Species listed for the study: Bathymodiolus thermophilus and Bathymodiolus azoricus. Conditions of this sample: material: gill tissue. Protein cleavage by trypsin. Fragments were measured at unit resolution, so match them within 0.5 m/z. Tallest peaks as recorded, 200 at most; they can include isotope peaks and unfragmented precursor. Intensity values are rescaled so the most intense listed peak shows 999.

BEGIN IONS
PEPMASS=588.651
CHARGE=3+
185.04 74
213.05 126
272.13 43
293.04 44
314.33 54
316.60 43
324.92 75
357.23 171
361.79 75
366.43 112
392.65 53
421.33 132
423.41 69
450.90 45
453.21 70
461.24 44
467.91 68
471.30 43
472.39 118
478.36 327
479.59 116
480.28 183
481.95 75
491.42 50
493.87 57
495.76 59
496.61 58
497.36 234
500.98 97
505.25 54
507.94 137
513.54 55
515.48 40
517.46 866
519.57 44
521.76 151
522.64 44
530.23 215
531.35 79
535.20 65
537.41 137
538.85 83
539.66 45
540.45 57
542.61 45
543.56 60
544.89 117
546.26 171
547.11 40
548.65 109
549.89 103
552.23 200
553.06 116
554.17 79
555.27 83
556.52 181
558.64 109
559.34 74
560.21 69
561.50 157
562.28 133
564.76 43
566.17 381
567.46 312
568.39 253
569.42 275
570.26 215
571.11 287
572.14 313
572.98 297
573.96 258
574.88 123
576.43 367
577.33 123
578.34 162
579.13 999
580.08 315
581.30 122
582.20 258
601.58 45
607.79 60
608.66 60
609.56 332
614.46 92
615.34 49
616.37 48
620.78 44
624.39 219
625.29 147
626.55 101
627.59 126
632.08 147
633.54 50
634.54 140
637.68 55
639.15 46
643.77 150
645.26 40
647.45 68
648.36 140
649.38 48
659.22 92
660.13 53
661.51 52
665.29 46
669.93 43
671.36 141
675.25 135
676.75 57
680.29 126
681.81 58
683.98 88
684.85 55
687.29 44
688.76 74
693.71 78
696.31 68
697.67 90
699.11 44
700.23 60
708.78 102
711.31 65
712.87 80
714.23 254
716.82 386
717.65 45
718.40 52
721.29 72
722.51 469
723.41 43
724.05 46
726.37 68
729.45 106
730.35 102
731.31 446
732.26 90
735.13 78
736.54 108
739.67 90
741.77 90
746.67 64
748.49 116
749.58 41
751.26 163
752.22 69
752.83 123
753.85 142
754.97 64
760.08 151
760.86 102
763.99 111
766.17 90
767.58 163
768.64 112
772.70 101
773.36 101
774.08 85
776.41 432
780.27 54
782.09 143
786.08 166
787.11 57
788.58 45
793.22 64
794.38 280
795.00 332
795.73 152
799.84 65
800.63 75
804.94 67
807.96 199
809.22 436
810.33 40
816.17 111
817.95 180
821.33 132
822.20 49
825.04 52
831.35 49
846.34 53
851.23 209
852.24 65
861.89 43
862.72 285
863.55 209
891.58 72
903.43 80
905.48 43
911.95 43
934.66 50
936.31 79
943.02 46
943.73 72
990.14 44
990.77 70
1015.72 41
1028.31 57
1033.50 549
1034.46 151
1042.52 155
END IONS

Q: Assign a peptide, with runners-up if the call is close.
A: VLANVSM[+15.9949]PDVLWYLK, 99%

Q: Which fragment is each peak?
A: 609.56 -> y4; 722.51 -> y5; 821.33 -> y6; 1033.50 -> y8; 517.46 -> y8²⁺; 634.54 -> y10²⁺; 683.98 -> y11²⁺; 776.41 -> y13²⁺; 213.05 -> b2; 497.36 -> b5; 731.31 -> b7; 366.43 -> b7²⁺; 472.39 -> b9²⁺; 1042.52 -> b10; 521.76 -> b10²⁺; 578.34 -> b11²⁺; 671.36 -> b12²⁺; 809.22 -> b14²⁺; 723.41 -> y5+i; 732.26 -> b7+i; 822.20 -> y6+i; 1034.46 -> y8+i

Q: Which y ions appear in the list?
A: y4, y5, y6, y8, y10, y11 and y13.